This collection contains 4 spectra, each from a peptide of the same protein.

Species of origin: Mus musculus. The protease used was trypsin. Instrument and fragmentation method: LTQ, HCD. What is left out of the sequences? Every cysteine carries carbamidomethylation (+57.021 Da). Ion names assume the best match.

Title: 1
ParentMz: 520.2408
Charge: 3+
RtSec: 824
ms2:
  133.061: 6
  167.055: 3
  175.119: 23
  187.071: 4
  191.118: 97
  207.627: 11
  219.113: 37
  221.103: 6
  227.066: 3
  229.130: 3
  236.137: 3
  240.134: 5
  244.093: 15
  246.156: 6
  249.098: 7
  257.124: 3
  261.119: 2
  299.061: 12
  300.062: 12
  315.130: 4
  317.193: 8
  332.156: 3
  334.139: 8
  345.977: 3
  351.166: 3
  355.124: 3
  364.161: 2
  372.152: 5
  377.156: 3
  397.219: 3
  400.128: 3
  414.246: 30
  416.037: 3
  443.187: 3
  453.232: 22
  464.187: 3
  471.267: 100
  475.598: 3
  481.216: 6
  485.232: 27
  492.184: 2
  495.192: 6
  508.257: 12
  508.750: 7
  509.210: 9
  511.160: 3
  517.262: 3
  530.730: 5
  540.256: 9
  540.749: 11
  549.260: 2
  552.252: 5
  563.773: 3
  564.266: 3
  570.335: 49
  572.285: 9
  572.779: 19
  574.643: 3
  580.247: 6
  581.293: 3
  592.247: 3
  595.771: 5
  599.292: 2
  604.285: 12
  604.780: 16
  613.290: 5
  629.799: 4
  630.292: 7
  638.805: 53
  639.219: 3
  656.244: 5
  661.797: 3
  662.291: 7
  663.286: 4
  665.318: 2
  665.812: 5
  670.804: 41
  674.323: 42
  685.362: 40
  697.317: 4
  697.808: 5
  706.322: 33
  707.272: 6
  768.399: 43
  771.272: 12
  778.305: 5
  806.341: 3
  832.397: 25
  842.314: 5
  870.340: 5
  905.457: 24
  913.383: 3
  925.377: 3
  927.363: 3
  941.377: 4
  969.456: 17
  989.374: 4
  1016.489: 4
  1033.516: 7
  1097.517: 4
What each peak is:
- y1, 175.119
- y2, 246.156
- y3, 317.193
- y4, 414.246
- y4²⁺, 207.627
- y5, 471.267
- y5²⁺, 236.137
- y6, 570.335
- y7, 685.362
- y8, 832.397
- y9, 969.456
- y9²⁺, 485.232
- y10, 1097.517
- y10²⁺, 549.260
- y11²⁺, 613.290
- y12²⁺, 670.804
- y13²⁺, 706.322
- b2, 219.113
- b3, 334.139
- b6²⁺, 364.161
- b8, 989.374
- b8²⁺, 495.192
- y2-NH3, 229.130
- y4-NH3, 397.219
- y8-CH4SO, 768.399
- y9-CH4SO, 905.457
- y9-CH4SO²⁺, 453.232
- y10-CH4SO, 1033.516
- y10-CH4SO²⁺, 517.262
- y10-H2O²⁺, 540.256
- y10-NH3²⁺, 540.749
- y11-CH4SO²⁺, 581.293
- y11-H2O²⁺, 604.285
- y11-NH3²⁺, 604.780
- y12-CH4SO²⁺, 638.805
- y12-H2O²⁺, 661.797
- y12-NH3²⁺, 662.291
- y13-CH4SO²⁺, 674.323
- y13-H2O²⁺, 697.317
- y13-NH3²⁺, 697.808
- b8-CH4SO, 925.377
- a2, 191.118
- internal-AD, 187.071
- internal-PAA, 240.134
- internal-DQ, 244.093
- internal-QQ, 257.124
- internal-ADQ, 315.130
- internal-DQQ, 372.152
- internal-HM[+15.9949]D, 400.128
- internal-ADQQ, 443.187
- internal-DQQH, 509.210
Candidate peptides:
- FADQQHM[+15.9949]DVGPAAR, firm, 99%

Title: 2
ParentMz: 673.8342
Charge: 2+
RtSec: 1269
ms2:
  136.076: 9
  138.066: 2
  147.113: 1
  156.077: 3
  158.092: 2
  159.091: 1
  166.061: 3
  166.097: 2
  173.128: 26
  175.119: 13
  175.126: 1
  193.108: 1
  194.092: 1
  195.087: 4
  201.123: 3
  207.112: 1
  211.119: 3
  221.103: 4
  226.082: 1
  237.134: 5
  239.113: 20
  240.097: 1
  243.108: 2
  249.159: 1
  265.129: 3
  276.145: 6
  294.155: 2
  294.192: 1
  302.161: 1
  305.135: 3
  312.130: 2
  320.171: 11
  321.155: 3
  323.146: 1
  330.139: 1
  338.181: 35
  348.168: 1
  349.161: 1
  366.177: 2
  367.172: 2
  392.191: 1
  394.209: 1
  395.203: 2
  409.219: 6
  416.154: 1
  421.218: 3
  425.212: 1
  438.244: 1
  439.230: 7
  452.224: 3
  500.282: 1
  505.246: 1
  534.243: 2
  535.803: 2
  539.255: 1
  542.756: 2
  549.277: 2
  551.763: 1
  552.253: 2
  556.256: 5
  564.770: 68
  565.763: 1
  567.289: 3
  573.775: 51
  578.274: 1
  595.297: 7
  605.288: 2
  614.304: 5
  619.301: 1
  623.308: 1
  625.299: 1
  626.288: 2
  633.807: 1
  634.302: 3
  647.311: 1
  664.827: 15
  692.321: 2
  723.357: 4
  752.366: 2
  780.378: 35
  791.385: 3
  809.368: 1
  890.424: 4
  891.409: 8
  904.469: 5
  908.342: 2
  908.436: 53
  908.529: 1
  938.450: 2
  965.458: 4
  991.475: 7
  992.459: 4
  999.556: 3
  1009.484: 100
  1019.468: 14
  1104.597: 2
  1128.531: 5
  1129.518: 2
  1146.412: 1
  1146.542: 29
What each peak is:
- y1, 175.119
- y3, 409.219
- y4, 595.297
- y5, 723.357
- y6, 780.378
- y7, 908.436
- y9, 1146.542
- y9²⁺, 573.775
- y10²⁺, 623.308
- b2, 201.123
- b3, 338.181
- b4, 439.230
- b5, 567.289
- b7, 752.366
- b8, 938.450
- b9, 1009.484
- b9²⁺, 505.246
- y1-NH3, 158.092
- y2-NH3, 321.155
- y3-NH3, 392.191
- y4-NH3, 578.274
- y7-NH3, 891.409
- y9-H2O, 1128.531
- y9-NH3, 1129.518
- y9-H2O²⁺, 564.770
- y10-H2O²⁺, 614.304
- b3-H2O, 320.171
- b4-H2O, 421.218
- b5-H2O, 549.277
- b9-H2O, 991.475
- b9-NH3, 992.459
- a2, 173.128
- precursor-H2O²⁺, 664.827
- internal-HT-CO, 211.119
- internal-HT-H2O, 221.103
- internal-VH, 237.134
- internal-HT, 239.113
- internal-HTQ-H2O, 349.161
- internal-HTQ, 367.172
- immonium Y, 136.076
- immonium W, 159.091
Candidate peptides:
- TVHTQGQWAYR, firm, 99%
Looks chimeric with: NQSIIVSGESGAGK, charge 2, m/z 673.85; its peaks: y1 147.113, b2 243.108, b3 330.139, y7 605.288, y8 692.321, y9 791.385, y10 904.469

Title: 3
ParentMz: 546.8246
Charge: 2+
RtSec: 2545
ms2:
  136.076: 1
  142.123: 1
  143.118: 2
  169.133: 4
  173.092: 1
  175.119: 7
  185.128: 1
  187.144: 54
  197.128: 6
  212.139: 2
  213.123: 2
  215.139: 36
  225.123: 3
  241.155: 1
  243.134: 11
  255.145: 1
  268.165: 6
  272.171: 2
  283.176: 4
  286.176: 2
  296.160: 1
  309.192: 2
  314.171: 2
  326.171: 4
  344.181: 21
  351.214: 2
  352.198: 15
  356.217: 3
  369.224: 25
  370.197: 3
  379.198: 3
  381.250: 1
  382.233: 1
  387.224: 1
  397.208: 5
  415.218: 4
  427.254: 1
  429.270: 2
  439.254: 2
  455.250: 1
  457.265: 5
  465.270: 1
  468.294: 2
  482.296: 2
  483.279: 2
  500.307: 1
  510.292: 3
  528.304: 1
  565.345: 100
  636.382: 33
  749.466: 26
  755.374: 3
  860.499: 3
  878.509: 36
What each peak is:
- y1, 175.119
- y2, 272.171
- y3, 369.224
- y4, 468.294
- y5, 565.345
- y5²⁺, 283.176
- y6, 636.382
- y7, 749.466
- y8, 878.509
- b2, 215.139
- b3, 344.181
- b4, 457.265
- b5, 528.304
- y2-NH3, 255.145
- y3-H2O, 351.214
- y3-NH3, 352.198
- y8-H2O, 860.499
- b2-H2O, 197.128
- b3-H2O, 326.171
- b4-H2O, 439.254
- b5-H2O, 510.292
- a2, 187.144
- a4, 429.270
- a5, 500.307
- internal-LA, 185.128
- internal-LE-H2O, 225.123
- internal-LE, 243.134
- internal-APV, 268.165
- internal-ELA-H2O, 296.160
- internal-ELA, 314.171
- internal-LEL, 356.217
- internal-LAPV, 381.250
- internal-LELA, 427.254
Candidate peptides:
- TLELAPVPPR, firm, 99%

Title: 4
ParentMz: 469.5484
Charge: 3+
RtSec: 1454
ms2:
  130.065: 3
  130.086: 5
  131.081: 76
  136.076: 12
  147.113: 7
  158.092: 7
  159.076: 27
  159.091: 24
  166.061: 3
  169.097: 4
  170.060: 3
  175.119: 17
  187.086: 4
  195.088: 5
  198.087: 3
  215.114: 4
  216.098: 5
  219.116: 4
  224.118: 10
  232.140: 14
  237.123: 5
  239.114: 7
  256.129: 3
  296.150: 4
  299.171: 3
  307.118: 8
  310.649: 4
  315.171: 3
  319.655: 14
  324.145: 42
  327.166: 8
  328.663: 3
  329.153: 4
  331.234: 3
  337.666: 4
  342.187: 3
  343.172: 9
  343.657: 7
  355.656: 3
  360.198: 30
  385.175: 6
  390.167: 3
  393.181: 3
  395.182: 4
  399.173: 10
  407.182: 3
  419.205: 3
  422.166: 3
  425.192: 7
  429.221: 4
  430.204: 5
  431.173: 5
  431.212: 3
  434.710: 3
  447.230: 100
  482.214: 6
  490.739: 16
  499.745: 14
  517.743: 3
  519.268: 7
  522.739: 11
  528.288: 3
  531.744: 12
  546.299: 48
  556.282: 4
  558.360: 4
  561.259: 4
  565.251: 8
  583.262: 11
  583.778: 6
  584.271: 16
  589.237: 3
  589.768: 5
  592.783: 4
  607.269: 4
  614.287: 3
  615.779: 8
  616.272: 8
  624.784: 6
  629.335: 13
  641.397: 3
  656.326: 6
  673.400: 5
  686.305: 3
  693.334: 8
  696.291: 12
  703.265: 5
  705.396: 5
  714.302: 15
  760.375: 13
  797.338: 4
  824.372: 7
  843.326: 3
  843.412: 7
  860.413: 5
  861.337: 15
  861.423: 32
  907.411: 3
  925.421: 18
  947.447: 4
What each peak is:
- y1, 175.119
- y2, 232.140
- y3, 360.198
- y4, 447.230
- y4²⁺, 224.118
- y5, 546.299
- y6, 693.334
- y7, 824.372
- y8, 925.421
- y9²⁺, 531.744
- y10²⁺, 624.784
- b2, 159.076
- b4, 482.214
- b5, 583.262
- b6, 714.302
- b7, 861.337
- b7²⁺, 431.173
- y1-NH3, 158.092
- y2-NH3, 215.114
- y3-H2O, 342.187
- y3-NH3, 343.172
- y4-H2O, 429.221
- y4-NH3, 430.204
- y5-H2O, 528.288
- y6-CH4SO, 629.335
- y7-CH4SO, 760.375
- y8-CH4SO, 861.423
- y8-H2O, 907.411
- y9-CH4SO²⁺, 499.745
- y9-H2O²⁺, 522.739
- y10-CH4SO²⁺, 592.783
- y10-H2O²⁺, 615.779
- y10-NH3²⁺, 616.272
- b5-H2O, 565.251
- b6-H2O, 696.291
- b7-CH4SO, 797.338
- b7-H2O, 843.326
- b7-H2O²⁺, 422.166
- a2, 131.081
- a6, 686.305
- internal-SQ-H2O, 198.087
- internal-SQ, 216.098
- internal-HT, 239.114
- internal-WH-CO, 296.150
- internal-WH, 324.145
- internal-AWH, 395.182
- internal-WHT-H2O, 407.182
- internal-WHT, 425.192
- immonium W, 159.091
Candidate peptides:
- SAWHTMM[+15.9949]VSQGR, firm, 99%

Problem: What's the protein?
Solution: Disks large-associated protein 3 (Dlgap3, Q6PFD5).

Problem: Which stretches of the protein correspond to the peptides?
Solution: FADQQHMDVGPAAR (17-30), SAWHTMMVSQGR (328-339), TLELAPVPPR (592-601), TVHTQGQWAYR (728-738).

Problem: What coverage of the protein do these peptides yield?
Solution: Of the 977 residues in the protein, the peptides cover 47, or 5%.